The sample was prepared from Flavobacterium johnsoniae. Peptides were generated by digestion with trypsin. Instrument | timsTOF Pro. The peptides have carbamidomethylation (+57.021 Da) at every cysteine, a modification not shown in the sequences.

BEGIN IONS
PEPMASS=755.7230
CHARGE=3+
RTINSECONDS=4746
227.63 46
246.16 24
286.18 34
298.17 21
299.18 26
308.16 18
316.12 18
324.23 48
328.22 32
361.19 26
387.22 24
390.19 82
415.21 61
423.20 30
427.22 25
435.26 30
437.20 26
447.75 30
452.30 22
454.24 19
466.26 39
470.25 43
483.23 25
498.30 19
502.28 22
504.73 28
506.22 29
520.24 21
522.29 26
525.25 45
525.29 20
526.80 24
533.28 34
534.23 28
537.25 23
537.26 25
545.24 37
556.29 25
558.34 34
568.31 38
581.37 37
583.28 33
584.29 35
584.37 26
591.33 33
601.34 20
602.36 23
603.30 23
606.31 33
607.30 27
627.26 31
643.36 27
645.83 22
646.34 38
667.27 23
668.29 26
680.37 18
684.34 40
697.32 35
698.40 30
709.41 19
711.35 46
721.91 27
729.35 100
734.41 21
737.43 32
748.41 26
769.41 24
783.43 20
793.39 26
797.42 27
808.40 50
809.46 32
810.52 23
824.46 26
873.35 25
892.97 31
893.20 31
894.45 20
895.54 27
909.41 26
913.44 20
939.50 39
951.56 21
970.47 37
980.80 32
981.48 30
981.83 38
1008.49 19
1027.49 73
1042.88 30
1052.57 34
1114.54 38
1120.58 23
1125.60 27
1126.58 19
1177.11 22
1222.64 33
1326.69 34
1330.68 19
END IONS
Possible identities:
* ETLAWQPIIVSGGTQFFENK (prob. 0.99)
Modifications: none; Source protein: LPS-assembly protein LptD central domain-containing protein (SAMN05444388_10256, A0A1M5IDV9); Location: 694-713; Neutral mass: 2264.147 Da; Residues the ladder does not order: E1-A4, W5-Q6, P7-I8, V10-S11, T14-Q15, E18-K20
Peak assignments: y3 (390.19), y4 (537.26), y5 (684.34), y7 (913.44), y8 (970.47), y9 (1027.49), y11^2 (607.30), y12 (1326.69), b4 (415.21), b6 (729.35), b8 (939.50), b9 (1052.57), y4-NH3 (520.24), b5-H2O (583.28), b6-H2O (711.35), b7-H2O (808.40), a4 (387.22), int(TLA) (286.18), int(PII) (324.23), int(QFF) (423.20), int(AWQP) (483.23)